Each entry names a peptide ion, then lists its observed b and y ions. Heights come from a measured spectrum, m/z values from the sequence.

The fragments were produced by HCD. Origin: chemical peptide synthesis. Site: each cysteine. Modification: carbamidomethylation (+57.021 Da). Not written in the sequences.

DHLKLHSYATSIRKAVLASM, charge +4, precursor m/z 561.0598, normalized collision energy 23
picco 150.06 int. 10000 (y1)
picco 237.09 int. 4739 (y2)
picco 253.09 int. 1377 (b2)
picco 308.13 int. 515 (y3)
picco 372.71 int. 1420 (b6++)
picco 416.23 int. 763 (b7++)
picco 421.21 int. 434 (y4)
picco 497.76 int. 683 (b8++)
picco 533.28 int. 1250 (b9++)
picco 607.68 int. 429 (b16+++)
picco 626.02 int. 665 (y17+++)
picco 645.37 int. 2157 (b17+++)
picco 663.72 int. 3215 (y18+++)
picco 669.05 int. 6372 (b18+++)
picco 698.06 int. 4380 (b19+++)
picco 705.89 int. 499 (y13++)
picco 709.40 int. 720 (y19+++)
picco 749.41 int. 1183 (y14++)

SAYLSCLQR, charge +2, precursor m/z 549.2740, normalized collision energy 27
picco 159.08 int. 1376 (b2)
picco 175.12 int. 638 (y1)
picco 288.65 int. 14 (y4++)
picco 303.18 int. 608 (y2)
picco 322.14 int. 4648 (b3)
picco 332.17 int. 165 (y5++)
picco 388.71 int. 343 (y6++)
picco 416.26 int. 497 (y3)
picco 435.22 int. 495 (b4)
picco 470.24 int. 1962 (y7++)
picco 505.76 int. 71 (y8++)
picco 522.26 int. 151 (b5)
picco 576.29 int. 1633 (y4)
picco 663.32 int. 10000 (y5)
picco 682.29 int. 36 (b6)
picco 776.41 int. 4524 (y6)
picco 795.37 int. 34 (b7)
picco 939.47 int. 2086 (y7)
picco 1010.51 int. 52 (y8)

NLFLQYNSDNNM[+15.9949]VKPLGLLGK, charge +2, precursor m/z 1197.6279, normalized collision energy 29
picco 147.11 int. 161 (y1)
picco 204.13 int. 1340 (y2)
picco 228.13 int. 3379 (b2)
picco 317.22 int. 2191 (y3)
picco 375.20 int. 8716 (b3)
picco 430.30 int. 652 (y4)
picco 487.32 int. 2502 (y5)
picco 488.29 int. 2487 (b4)
picco 600.41 int. 359 (y6)
picco 616.35 int. 1300 (b5)
picco 697.46 int. 10000 (y7)
picco 751.41 int. 294 (y14++)
picco 779.41 int. 1482 (b6)
picco 808.43 int. 209 (y15++)
picco 825.56 int. 2849 (y8)
picco 889.96 int. 634 (y16++)
picco 893.45 int. 409 (b7)
picco 924.62 int. 734 (y9)
picco 953.99 int. 1042 (y17++)
picco 980.48 int. 316 (b8)
picco 1010.53 int. 1794 (y18++)
picco 1071.66 int. 456 (y10)
picco 1084.06 int. 2057 (y19++)
picco 1095.51 int. 364 (b9)
picco 1124.58 int. 150 (b20++)
picco 1140.61 int. 749 (y20++)
picco 1185.70 int. 503 (y11)
picco 1209.55 int. 258 (b10)
picco 1299.75 int. 1204 (y12)
picco 1323.60 int. 251 (b11)
picco 1414.77 int. 537 (y13)
picco 1470.63 int. 412 (b12)
picco 1501.80 int. 1307 (y14)
picco 1569.70 int. 490 (b13)
picco 1615.85 int. 1848 (y15)
picco 1778.91 int. 1675 (y16)
picco 1906.97 int. 551 (y17)
picco 1907.93 int. 490 (b16)

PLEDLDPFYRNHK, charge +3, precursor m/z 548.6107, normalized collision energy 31
picco 147.11 int. 864 (y1)
picco 211.14 int. 2229 (b2)
picco 284.17 int. 236 (y2)
picco 340.19 int. 678 (b3)
picco 398.21 int. 83 (y3)
picco 432.73 int. 187 (y6++)
picco 455.21 int. 972 (b4)
picco 481.25 int. 10000 (y7++)
picco 538.77 int. 502 (y8++)
picco 554.32 int. 357 (y4)
picco 568.30 int. 355 (b5)
picco 595.31 int. 1060 (y9++)
picco 623.81 int. 46 (b10++)
picco 652.82 int. 1353 (y10++)
picco 680.83 int. 50 (b11++)
picco 683.32 int. 2469 (b6)
picco 717.34 int. 4272 (y11++)
picco 749.36 int. 226 (b12++)
picco 773.89 int. 2986 (y12++)
picco 864.45 int. 437 (y6)
picco 927.45 int. 66 (b8)
picco 961.50 int. 2118 (y7)
picco 1076.53 int. 376 (y8)
picco 1189.61 int. 74 (y9)
picco 1304.64 int. 104 (y10)
picco 1360.65 int. 71 (b11)

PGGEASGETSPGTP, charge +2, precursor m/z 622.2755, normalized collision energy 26
picco 116.07 int. 10000 (y1)
picco 155.08 int. 970 (b2)
picco 217.12 int. 995 (y2)
picco 274.14 int. 295 (y3)
picco 341.15 int. 1211 (b4)
picco 371.19 int. 2686 (y4)
picco 412.18 int. 521 (b5)
picco 458.22 int. 263 (y5)
picco 499.21 int. 442 (b6)
picco 556.24 int. 256 (b7)
picco 685.28 int. 1914 (b8)
picco 786.33 int. 1372 (b9)
picco 873.36 int. 7422 (b10)
picco 1027.43 int. 2595 (b12)
picco 1128.48 int. 7388 (b13)

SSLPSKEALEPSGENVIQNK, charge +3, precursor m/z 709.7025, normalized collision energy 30
picco 131.08 int. 52 (y2++)
picco 147.11 int. 403 (y1)
picco 261.16 int. 1351 (y2)
picco 365.19 int. 54 (b7++)
picco 389.21 int. 1744 (y3)
picco 451.24 int. 259 (y8++)
picco 502.30 int. 2354 (y4)
picco 521.77 int. 131 (b10++)
picco 543.28 int. 10000 (y10++)
picco 600.34 int. 341 (b6)
picco 601.37 int. 541 (y5)
picco 642.33 int. 89 (b13++)
picco 706.85 int. 86 (b14++)
picco 715.41 int. 1230 (y6)
picco 729.38 int. 183 (b7)
picco 800.41 int. 95 (b8)
picco 813.40 int. 195 (b16++)
picco 844.45 int. 507 (y7)
picco 901.47 int. 1919 (y8)
picco 913.50 int. 264 (b9)
picco 988.51 int. 2134 (y9)
picco 1042.54 int. 2445 (b10)
picco 1085.56 int. 5464 (y10)
picco 1398.72 int. 113 (y13)

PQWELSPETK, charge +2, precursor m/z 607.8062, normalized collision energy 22
picco 147.11 int. 339 (y1)
picco 226.12 int. 6875 (b2)
picco 248.16 int. 1591 (y2)
picco 412.20 int. 1108 (b3)
picco 474.26 int. 1659 (y4)
picco 495.25 int. 174 (y8++)
picco 541.24 int. 1057 (b4)
picco 559.28 int. 1218 (y9++)
picco 561.29 int. 1862 (y5)
picco 654.32 int. 1002 (b5)
picco 674.37 int. 1528 (y6)
picco 741.36 int. 926 (b6)
picco 803.41 int. 1855 (y7)
picco 967.45 int. 1298 (b8)
picco 989.49 int. 10000 (y8)
picco 1068.50 int. 260 (b9)
picco 1117.55 int. 597 (y9)

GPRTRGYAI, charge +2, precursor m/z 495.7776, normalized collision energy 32
picco 132.10 int. 10000 (y1)
picco 155.08 int. 1215 (b2)
picco 203.14 int. 5845 (y2)
picco 284.67 int. 3572 (b5++)
picco 311.18 int. 1294 (b3)
picco 313.18 int. 1235 (b6++)
picco 394.71 int. 2472 (b7++)
picco 467.27 int. 1628 (y8++)
picco 579.32 int. 1213 (y5)
picco 680.37 int. 5811 (y6)

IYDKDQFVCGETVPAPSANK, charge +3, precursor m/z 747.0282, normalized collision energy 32
picco 147.11 int. 638 (y1)
picco 258.64 int. 195 (y5++)
picco 261.16 int. 652 (y2)
picco 277.15 int. 366 (b2)
picco 342.69 int. 1164 (y7++)
picco 419.22 int. 391 (y4)
picco 516.28 int. 5659 (y5)
picco 585.27 int. 279 (b9++)
picco 587.31 int. 969 (y6)
picco 684.37 int. 10000 (y7)
picco 763.36 int. 365 (b6)
picco 783.44 int. 573 (y8)
picco 884.48 int. 928 (y9)
picco 910.43 int. 913 (b7)
picco 1009.50 int. 953 (b8)
picco 1169.53 int. 415 (b9)
picco 1230.58 int. 300 (y12)

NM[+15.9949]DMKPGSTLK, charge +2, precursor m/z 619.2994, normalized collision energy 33
picco 147.11 int. 4565 (y1)
picco 260.20 int. 1722 (y2)
picco 262.09 int. 2854 (b2)
picco 361.24 int. 451 (y3)
picco 377.11 int. 3259 (b3)
picco 431.25 int. 634 (y8++)
picco 488.76 int. 598 (y9++)
picco 489.70 int. 277 (b9++)
picco 505.30 int. 703 (y5)
picco 508.15 int. 1160 (b4)
picco 562.28 int. 2001 (y10++)
picco 602.35 int. 10000 (y6)
picco 730.45 int. 2189 (y7)
picco 861.49 int. 3611 (y8)
picco 976.51 int. 4436 (y9)
picco 978.40 int. 457 (b9)
picco 1091.49 int. 390 (b10)

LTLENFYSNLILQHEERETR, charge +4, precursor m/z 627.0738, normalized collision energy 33
picco 175.12 int. 1869 (y1)
picco 215.14 int. 5117 (b2)
picco 276.17 int. 2305 (y2)
picco 345.68 int. 296 (y5++)
picco 437.57 int. 259 (y10+++)
picco 475.26 int. 317 (y11+++)
picco 478.73 int. 1173 (y7++)
picco 542.76 int. 981 (y8++)
picco 561.31 int. 1023 (y4)
picco 599.30 int. 8833 (y9++)
picco 655.84 int. 7896 (y10++)
picco 712.39 int. 4561 (y11++)
picco 718.38 int. 845 (b6)
picco 769.41 int. 5400 (y12++)
picco 812.92 int. 10000 (y13++)
picco 894.46 int. 5278 (y14++)
picco 967.99 int. 1449 (y15++)
picco 968.47 int. 2083 (b8)
picco 1025.01 int. 2581 (y16++)
picco 1089.53 int. 1212 (y17++)

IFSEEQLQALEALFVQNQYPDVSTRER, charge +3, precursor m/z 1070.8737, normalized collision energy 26
picco 175.12 int. 492 (y1)
picco 261.16 int. 4575 (b2)
picco 348.19 int. 1460 (b3)
picco 374.21 int. 732 (y6++)
picco 477.23 int. 635 (b4)
picco 480.25 int. 2134 (y8++)
picco 561.78 int. 778 (y9++)
picco 606.28 int. 906 (b5)
picco 625.81 int. 257 (y10++)
picco 682.83 int. 713 (y11++)
picco 734.34 int. 2117 (b6)
picco 746.86 int. 1268 (y12++)
picco 796.39 int. 1128 (y13++)
picco 847.42 int. 1432 (b7)
picco 869.93 int. 1769 (y14++)
picco 926.47 int. 1239 (y15++)
picco 961.99 int. 2390 (y16++)
picco 975.48 int. 742 (b8)
picco 1026.51 int. 3538 (y17++)
picco 1046.52 int. 858 (b9)
picco 1083.05 int. 4607 (y18++)
picco 1118.57 int. 7017 (y19++)
picco 1159.60 int. 384 (b10)
picco 1182.60 int. 10000 (y20++)
picco 1239.14 int. 6328 (y21++)
picco 1303.17 int. 4539 (y22++)
picco 1359.68 int. 501 (b12)
picco 1367.69 int. 4026 (y23++)
picco 1432.21 int. 1552 (y24++)
picco 1475.73 int. 7930 (y25++)
picco 1549.26 int. 531 (y26++)

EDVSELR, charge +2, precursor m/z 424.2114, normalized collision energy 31
picco 175.12 int. 1514 (y1)
picco 245.08 int. 1208 (b2)
picco 252.64 int. 85 (y4++)
picco 288.20 int. 3989 (y2)
picco 302.18 int. 92 (y5++)
picco 417.25 int. 1849 (y3)
picco 504.28 int. 10000 (y4)
picco 603.35 int. 2478 (y5)
picco 718.37 int. 921 (y6)

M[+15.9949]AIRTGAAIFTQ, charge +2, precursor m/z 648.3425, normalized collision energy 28
picco 147.08 int. 9185 (y1)
picco 248.12 int. 9697 (y2)
picco 332.16 int. 497 (b3)
picco 394.71 int. 2169 (b8++)
picco 395.19 int. 2079 (y3)
picco 451.25 int. 1401 (b9++)
picco 524.78 int. 457 (b10++)
picco 575.31 int. 1196 (b11++)
picco 717.37 int. 779 (b7)
picco 788.41 int. 4539 (b8)
picco 901.49 int. 10000 (b9)
picco 964.52 int. 421 (y9)
picco 1048.56 int. 5957 (b10)
picco 1149.61 int. 2220 (b11)